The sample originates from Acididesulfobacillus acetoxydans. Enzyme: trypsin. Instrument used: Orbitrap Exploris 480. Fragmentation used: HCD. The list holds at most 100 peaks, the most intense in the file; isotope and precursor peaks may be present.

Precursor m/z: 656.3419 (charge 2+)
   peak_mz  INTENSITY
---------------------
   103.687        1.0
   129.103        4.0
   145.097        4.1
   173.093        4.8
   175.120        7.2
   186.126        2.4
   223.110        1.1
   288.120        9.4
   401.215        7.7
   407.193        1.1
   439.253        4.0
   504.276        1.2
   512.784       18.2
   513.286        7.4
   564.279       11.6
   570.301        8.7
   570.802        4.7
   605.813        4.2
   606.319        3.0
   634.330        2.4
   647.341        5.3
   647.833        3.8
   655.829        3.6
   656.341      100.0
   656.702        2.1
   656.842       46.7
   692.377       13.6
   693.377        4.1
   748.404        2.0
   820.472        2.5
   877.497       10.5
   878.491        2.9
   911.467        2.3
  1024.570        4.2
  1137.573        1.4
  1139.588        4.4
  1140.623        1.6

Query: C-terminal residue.
Arginine, i.e. R.

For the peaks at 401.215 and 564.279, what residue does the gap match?
The interval measures 163.064 and matches tyrosine (Y), residue mass 163.063.

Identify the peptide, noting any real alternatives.
TADFGKKYPER
How sure: 99%

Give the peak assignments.
a2+ = 145.097; b2+ = 173.093; y1+ = 175.120; internal GK = 186.126; b3+ = 288.120; y3+ = 401.215; y7++ = 439.253; y8-NH3++ = 504.276; y8++ = 512.784; y8++ iso1 = 513.286; y4+ = 564.279; y9++ = 570.301; y9++ iso1 = 570.802; y10++ = 605.813; y10++ iso1 = 606.319; parent-H2O++ = 647.341; parent-NH3++ = 647.833; parent++ = 656.341; parent++ iso1 = 656.842; y5+ = 692.377; y5+ iso1 = 693.377; b7+ = 748.404; y6+ = 820.472; y7+ = 877.497; b8+ = 911.467; y8+ = 1024.570; b10+ = 1137.573; y9+ = 1139.588